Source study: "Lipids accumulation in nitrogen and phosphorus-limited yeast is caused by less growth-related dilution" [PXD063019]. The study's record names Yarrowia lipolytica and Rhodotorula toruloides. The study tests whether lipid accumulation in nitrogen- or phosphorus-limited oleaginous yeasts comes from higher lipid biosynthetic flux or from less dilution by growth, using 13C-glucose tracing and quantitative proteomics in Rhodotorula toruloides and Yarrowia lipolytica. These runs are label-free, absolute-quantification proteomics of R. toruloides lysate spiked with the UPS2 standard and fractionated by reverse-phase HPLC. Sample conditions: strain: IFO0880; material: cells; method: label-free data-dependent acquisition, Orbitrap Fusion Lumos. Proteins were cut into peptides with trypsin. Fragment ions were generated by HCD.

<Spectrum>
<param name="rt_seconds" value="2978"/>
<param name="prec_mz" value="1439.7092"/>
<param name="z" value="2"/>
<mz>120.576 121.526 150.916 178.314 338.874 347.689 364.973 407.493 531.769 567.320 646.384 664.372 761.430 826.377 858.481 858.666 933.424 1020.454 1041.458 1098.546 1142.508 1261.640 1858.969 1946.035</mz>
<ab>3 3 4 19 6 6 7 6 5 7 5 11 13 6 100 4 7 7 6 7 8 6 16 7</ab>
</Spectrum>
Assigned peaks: 567.320 y5, 664.372 y6, 761.430 y7, 858.481 y8, 1261.640 y13, 1858.969 y20, 1946.035 y21, 933.424 b11, 1020.454 b12
Candidate peptides:
1. TNSSSSAGGLASPGLATGTSSSAAPPPPPPTR 60%
2. other 40%
Neutral mass: 2877.404 Da